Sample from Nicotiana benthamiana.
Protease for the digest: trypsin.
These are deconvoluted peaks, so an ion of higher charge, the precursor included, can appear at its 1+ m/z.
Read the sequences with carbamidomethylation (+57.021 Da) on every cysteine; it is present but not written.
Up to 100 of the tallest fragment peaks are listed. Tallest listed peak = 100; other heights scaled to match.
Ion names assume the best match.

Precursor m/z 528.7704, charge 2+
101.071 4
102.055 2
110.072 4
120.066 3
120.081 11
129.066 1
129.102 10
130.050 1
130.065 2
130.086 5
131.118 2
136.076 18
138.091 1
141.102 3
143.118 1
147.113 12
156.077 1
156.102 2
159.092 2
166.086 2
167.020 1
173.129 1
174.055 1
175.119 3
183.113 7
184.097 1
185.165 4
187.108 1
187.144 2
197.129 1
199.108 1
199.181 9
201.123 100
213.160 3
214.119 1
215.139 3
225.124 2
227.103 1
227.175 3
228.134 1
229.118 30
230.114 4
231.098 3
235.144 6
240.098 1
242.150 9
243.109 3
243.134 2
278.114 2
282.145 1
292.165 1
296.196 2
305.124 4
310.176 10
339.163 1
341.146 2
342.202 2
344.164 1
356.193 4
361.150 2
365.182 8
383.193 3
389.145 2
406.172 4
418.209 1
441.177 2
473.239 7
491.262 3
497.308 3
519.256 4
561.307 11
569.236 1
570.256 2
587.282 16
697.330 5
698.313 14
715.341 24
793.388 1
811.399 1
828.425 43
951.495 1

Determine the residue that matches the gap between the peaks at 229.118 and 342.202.
Between the peaks lies a gap of 113.084, matching leucine or isoleucine (L/I), for which the residue mass is 113.084.

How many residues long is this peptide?
The peptide is 8 residues long.

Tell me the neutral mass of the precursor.
1055.526 Da; that is (m/z − 1.00728) times 2.

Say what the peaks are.
147.11 (y(1) +K), 310.18 (y(2) +Y), 473.24 (y(3) +Y), 587.28 (y(4) +N), 715.34 (y(5) +Q), 828.43 (y(6) +L), 229.12 (b(2) +DL), 342.20 (b(3) +L), 129.10 (y(1)-H2O), 130.09 (y(1)-NH3), 292.17 (y(2)-H2O), 570.26 (y(4)-NH3), 698.31 (y(5)-NH3), 811.40 (y(6)-NH3), 201.12 (a(2)), 199.18 (internal LL-CO), 227.18 (internal LL), 242.15 (internal LQ), 243.11 (internal QN), 278.11 (internal NY), 356.19 (internal LQN), 406.17 (internal QNY), 441.18 (internal NYY), 519.26 (internal LQNY), 569.24 (internal QNYY), 101.07 (imm. Q), 136.08 (imm. Y)

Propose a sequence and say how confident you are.
  DLLQNYYK - near certain, 98%

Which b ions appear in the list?
b2 and b3.

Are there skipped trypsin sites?
No.

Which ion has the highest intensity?
The peak at m/z 201.123 belongs to a(2), i.e. the first 2 residues (DL), charge 1+, minus CO.